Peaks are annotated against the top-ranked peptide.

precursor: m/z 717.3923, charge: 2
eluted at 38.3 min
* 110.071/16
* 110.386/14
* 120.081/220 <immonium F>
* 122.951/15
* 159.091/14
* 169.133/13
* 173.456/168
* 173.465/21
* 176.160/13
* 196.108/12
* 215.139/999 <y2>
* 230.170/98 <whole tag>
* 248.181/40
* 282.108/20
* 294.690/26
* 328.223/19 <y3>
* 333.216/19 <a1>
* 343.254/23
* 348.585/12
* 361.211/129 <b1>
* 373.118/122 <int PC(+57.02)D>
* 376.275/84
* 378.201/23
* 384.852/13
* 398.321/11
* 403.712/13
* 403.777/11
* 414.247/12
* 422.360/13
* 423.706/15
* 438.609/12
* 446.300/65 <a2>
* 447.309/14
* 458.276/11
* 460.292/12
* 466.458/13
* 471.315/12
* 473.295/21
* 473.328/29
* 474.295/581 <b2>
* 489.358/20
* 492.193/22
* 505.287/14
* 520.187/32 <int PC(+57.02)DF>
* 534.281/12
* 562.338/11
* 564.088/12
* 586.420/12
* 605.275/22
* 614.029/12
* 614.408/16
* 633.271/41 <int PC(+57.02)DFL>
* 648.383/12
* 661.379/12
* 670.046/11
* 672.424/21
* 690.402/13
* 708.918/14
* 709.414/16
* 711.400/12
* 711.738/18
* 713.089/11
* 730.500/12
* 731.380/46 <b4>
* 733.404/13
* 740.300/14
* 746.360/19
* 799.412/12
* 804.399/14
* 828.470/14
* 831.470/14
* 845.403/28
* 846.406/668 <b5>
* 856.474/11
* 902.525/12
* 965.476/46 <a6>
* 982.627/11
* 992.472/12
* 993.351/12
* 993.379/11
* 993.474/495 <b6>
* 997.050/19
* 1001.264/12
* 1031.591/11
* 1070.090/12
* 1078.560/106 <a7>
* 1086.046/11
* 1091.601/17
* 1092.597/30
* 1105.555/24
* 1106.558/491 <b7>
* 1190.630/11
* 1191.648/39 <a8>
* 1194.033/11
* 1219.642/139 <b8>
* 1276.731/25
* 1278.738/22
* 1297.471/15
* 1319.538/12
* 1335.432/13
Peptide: (+229.16)-MIPC(+57.02)DFLIPV (firm, 99%)
Modifications: a TMT 6/10/11-plex tag on the N-terminus and carbamidomethylation on C4 | Precursor error: +2.7 ppm | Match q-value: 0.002 | Organism: Homo sapiens | Peptide ends: one end was not made by the enzyme | Order not fixed by the main ion series: P3-C4, P9-V10

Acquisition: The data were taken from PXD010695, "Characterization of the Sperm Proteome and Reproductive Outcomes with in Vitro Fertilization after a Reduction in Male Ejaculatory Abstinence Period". Taxon: Homo sapiens. The sample was digested using trypsin. Instrument used: Orbitrap Fusion. Fragmentation used: HCD.